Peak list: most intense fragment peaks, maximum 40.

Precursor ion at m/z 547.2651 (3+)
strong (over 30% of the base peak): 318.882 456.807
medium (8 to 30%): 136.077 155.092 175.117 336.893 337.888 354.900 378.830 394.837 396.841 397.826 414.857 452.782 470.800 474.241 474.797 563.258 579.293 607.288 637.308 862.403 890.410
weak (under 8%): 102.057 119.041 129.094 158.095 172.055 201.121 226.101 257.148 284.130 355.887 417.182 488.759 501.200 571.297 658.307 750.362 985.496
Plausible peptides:
1. RGYTEPGEIYGNQR (90%)
Modified residues: none
Molecular formula: C70H106N22O24
Backbone bonds with an ion: 5 of 13
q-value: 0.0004
Protein's organism: Corynebacterium glutamicum
Measured neutral mass: 1638.773 Da
Annotated peaks:
y5	637.308
y7-17	862.403
b8	890.410
Y immonium	136.077
a5	579.293
y4	474.241
y1	175.117
b5	607.288
E immonium	102.057
y1-17	158.095

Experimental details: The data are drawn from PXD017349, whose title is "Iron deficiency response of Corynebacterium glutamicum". Sample organism: Corynebacterium glutamicum ATCC 13032. The study examines how the soil bacterium Corynebacterium glutamicum adjusts its proteome to iron limitation during growth in glucose minimal medium. Wild-type cells were grown with regular (36 µM) or low (1 µM) iron in biological triplicates, with technical replicates, and harvested in late exponential phase. They were analysed by shotgun nanoLC-MS/MS and SWATH-MS quantification. Experimental condition: strain: ATCC 13032; genotype: wild type; material: cells; medium: glucose minimal medium; time: late exponential phase; treatment: regular iron; dose: 36 µM iron. The digest was prepared with trypsin. Spectra from TripleTOF 6600.